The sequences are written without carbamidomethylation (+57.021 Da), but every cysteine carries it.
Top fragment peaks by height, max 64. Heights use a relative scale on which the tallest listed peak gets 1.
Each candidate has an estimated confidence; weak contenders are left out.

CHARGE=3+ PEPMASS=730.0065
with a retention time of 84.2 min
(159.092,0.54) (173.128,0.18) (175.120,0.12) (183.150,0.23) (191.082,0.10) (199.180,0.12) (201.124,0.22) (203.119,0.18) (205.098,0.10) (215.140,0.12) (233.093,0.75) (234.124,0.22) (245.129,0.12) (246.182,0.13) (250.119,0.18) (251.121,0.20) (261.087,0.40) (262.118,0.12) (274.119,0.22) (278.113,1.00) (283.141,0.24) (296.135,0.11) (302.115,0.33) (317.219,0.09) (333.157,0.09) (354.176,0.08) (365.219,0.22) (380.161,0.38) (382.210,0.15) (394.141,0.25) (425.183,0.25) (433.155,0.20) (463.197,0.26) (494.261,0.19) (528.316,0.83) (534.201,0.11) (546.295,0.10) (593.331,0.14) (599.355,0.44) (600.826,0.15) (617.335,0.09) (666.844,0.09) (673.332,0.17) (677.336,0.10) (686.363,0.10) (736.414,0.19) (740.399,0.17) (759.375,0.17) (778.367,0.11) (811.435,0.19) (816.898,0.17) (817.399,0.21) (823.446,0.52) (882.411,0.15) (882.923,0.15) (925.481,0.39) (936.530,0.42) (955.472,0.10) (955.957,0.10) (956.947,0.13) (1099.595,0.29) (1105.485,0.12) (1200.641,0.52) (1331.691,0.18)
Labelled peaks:
m/z 246.182: y2
m/z 317.219: y3
m/z 528.316: y5
m/z 599.355: y6
m/z 736.414: y7
m/z 823.446: y8
m/z 936.530: y9
m/z 1099.595: y10
m/z 1200.641: y11
m/z 600.826: y11²⁺
m/z 1331.691: y12
m/z 759.375: y13²⁺
m/z 816.898: y14²⁺
m/z 882.411: y15²⁺
m/z 955.957: y16²⁺
m/z 278.113: b2
m/z 425.183: b3
m/z 261.087: b2-NH3
m/z 250.119: a2
m/z 173.128: int LS-CO
m/z 201.124: int LS
m/z 234.124: int NF-CO
m/z 262.118: int NF
m/z 274.119: int DW-CO
m/z 283.141: int APN
m/z 296.135: int SHA
m/z 302.115: int DW
m/z 354.176: int APNA
m/z 382.210: int PNAV
m/z 433.155: int MDW
m/z 534.201: int DWMT
m/z 159.092: immonium W
m/z 817.399: y14²⁺ 13C
Sequence: YNFMDWMTYLSHAPNAVK
Certainty: high, 99%
Modified residues: none
Calculated monoisotopic mass: 2186.9918 Da
Explained intensity: 62%
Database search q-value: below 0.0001
Observed mass: 2186.998 Da

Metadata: Digestion was done with trypsin. Fragmentation = HCD.